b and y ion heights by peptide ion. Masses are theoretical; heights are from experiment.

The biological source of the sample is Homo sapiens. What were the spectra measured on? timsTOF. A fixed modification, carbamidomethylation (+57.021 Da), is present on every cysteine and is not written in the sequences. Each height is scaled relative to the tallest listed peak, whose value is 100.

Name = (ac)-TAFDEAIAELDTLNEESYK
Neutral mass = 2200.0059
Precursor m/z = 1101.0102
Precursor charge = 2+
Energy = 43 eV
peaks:
397.2082 : 100 (y3)
526.2507 : 89 (y4)
606.2406 : 81 (b5)
1432.6842 : 77 (b13)
790.3618 : 71 (b7)
1098.4950 : 69 (y9)
990.4415 : 64 (b9)
983.4680 : 63 (y8)
1340.6216 : 63 (y11)
477.1980 : 54 (b4)
1411.6587 : 53 (y12)
861.3989 : 50 (b8)
1319.6001 : 49 (b12)
1103.5255 : 45 (b10)
655.2933 : 43 (y5)
1218.5525 : 40 (b11)
677.2777 : 36 (b6)
769.3363 : 36 (y6)
1211.5790 : 34 (y10)
882.4203 : 24 (y7)

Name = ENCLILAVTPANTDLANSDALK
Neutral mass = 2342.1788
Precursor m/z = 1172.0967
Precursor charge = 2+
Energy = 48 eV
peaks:
743.3756 : 100 (b6)
446.2609 : 73 (y4)
517.2075 : 73 (b4)
814.4128 : 62 (b7)
1014.5289 : 61 (b9)
913.4811 : 60 (b8)
630.2916 : 57 (b5)
1329.6644 : 44 (y13)
1430.7122 : 34 (y14)
1296.6616 : 31 (b12)

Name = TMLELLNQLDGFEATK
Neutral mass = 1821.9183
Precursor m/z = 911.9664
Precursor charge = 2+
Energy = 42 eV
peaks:
475.2221 : 100 (b4)
767.3570 : 65 (y7)
1122.5426 : 64 (y10)
588.3062 : 58 (b5)
1235.6266 : 45 (y11)
448.2402 : 40 (y4)
652.3301 : 38 (y6)
701.3902 : 35 (b6)
880.4411 : 33 (y8)
1008.4996 : 32 (y9)
319.1976 : 25 (y3)
346.1795 : 22 (b3)
943.4918 : 19 (b8)
233.0954 : 17 (b2)
1348.7107 : 15 (y12)
1056.5758 : 13 (b9)
1375.6926 : 12 (b12)
815.4332 : 11 (b7)
595.3086 : 10 (y5)
248.1605 : 9 (y2)
1228.6241 : 9 (b11)
1504.7352 : 5 (b13)
1590.8374 : 5 (y14)
1171.6028 : 5 (b10)
1477.7533 : 4 (y13)
1676.8199 : 3 (b15)

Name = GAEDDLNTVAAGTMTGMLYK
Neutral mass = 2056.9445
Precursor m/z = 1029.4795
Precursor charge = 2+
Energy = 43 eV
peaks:
373.1354 : 100 (b4)
1143.5537 : 90 (y11)
816.3370 : 89 (b8)
843.4103 : 72 (y7)
986.4425 : 72 (b10)
1057.4796 : 72 (b11)
1343.6698 : 69 (y13)
310.1761 : 66 (y2)
554.3007 : 55 (y4)
1072.5166 : 53 (y10)
1114.5011 : 51 (b12)
611.3221 : 50 (y5)
1242.6221 : 49 (y12)
488.1623 : 45 (b5)
715.2893 : 43 (b7)
1457.7126 : 42 (y14)
1447.6370 : 40 (b15)
915.4054 : 37 (b9)
423.2602 : 35 (y3)
712.3698 : 33 (y6)
944.4580 : 33 (y8)
1001.4794 : 33 (y9)
601.2464 : 29 (b6)

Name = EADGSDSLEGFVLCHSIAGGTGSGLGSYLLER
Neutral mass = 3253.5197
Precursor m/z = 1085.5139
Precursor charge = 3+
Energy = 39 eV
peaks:
904.3530 : 100 (b9)
1024.5151 : 81 (y20 2+)
1476.1901 : 75 (b30 2+)
655.3409 : 67 (y13 2+)
504.2797 : 65 (y9 2+)
944.9227 : 56 (b18 2+)
1398.1871 : 56 (y27 2+)
316.1139 : 55 (b3)
1437.7333 : 54 (y15)
1074.0493 : 53 (y21 2+)
626.8303 : 53 (y12 2+)
1240.6156 : 52 (y24 2+)
530.3297 : 51 (y4)
719.3702 : 51 (y15 2+)
1094.5841 : 51 (y10)
967.9731 : 50 (y19 2+)
683.8517 : 48 (y14 2+)
373.1354 : 44 (b4)
1052.4680 : 44 (b21 2+)
1297.1576 : 41 (y25 2+)
417.2456 : 40 (y3)
819.4283 : 40 (y17 2+)
1007.5520 : 40 (y9)
1209.5475 : 39 (b25 2+)
973.4335 : 39 (b19 2+)
693.3930 : 36 (y5)
1238.0582 : 34 (b26 2+)
780.4250 : 33 (y6)
575.1943 : 32 (b6)
662.2264 : 31 (b7)
775.3104 : 29 (b8)
460.1674 : 28 (b5)
950.5306 : 26 (y8)
909.4042 : 25 (b17 2+)
1340.6736 : 25 (y26 2+)
837.4465 : 24 (y7)
1320.5955 : 22 (b13)
1108.4429 : 22 (b11)
1176.0942 : 21 (y23 2+)
1151.6055 : 20 (y11)
1207.5114 : 18 (b12)
1309.6747 : 16 (y13)
1252.6532 : 15 (y12)

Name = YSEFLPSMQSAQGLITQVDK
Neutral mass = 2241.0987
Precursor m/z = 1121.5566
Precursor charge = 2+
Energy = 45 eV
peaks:
1287.6903 : 100 (y12)
640.2977 : 88 (b5)
703.3985 : 87 (y6)
380.1452 : 82 (b3)
527.2136 : 82 (b4)
590.3144 : 82 (y5)
955.4230 : 76 (b8)
1602.8156 : 76 (y15)
1241.5507 : 72 (b11)
737.3505 : 68 (b6)
361.2082 : 65 (y3)
1072.5997 : 59 (y10)
1001.5626 : 56 (y9)

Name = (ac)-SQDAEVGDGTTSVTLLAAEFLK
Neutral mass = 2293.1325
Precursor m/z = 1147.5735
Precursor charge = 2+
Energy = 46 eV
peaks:
573.2151 : 100 (b5)
729.3050 : 81 (b7)
672.2835 : 76 (b6)
407.2653 : 67 (y3)
1191.6984 : 64 (y11)
444.1725 : 49 (b4)
536.3079 : 48 (y4)
844.3319 : 44 (b8)
1002.4011 : 42 (b10)
791.4662 : 39 (y7)
607.3450 : 35 (y5)
1005.5979 : 27 (y9)
678.3821 : 24 (y6)
1292.7460 : 22 (y12)
904.5502 : 19 (y8)